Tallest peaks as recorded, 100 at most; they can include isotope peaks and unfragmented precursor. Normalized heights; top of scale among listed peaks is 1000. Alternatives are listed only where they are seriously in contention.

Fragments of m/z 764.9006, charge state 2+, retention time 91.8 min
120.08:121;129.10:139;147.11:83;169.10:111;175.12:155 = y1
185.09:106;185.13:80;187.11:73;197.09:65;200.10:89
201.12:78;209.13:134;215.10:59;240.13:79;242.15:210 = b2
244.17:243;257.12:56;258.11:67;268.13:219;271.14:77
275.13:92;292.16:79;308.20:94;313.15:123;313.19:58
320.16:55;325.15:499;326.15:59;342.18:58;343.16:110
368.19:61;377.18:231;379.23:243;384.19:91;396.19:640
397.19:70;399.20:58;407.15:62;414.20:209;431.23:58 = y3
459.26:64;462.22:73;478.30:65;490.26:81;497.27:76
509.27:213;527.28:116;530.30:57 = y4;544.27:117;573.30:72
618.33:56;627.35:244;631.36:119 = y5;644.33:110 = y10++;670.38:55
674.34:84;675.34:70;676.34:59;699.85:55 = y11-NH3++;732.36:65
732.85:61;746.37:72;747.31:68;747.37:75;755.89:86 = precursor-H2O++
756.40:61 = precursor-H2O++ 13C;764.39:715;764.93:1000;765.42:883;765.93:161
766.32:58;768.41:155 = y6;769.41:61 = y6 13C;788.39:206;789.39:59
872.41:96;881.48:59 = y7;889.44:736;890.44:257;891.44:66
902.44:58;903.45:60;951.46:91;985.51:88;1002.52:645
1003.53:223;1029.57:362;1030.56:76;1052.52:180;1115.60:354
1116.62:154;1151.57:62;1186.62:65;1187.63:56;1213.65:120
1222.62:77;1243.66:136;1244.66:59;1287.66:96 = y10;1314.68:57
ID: LQYDQLHTVQQR [good]
Modifications: none | Calculated monoisotopic mass: 1527.7794 Da | Error: +4.7 ppm | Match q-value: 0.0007 | Residues the ladder does not order: L1-Q2, Y3-Q5

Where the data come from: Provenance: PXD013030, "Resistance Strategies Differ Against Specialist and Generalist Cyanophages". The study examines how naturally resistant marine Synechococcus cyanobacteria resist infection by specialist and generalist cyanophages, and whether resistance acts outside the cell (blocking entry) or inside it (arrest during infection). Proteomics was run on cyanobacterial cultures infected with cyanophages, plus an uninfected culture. Sample details: organism: Synechococcus; treatment: cyanophage infection. The proteins had been digested by trypsin. Instrument = Q Exactive; fragmentation = HCD.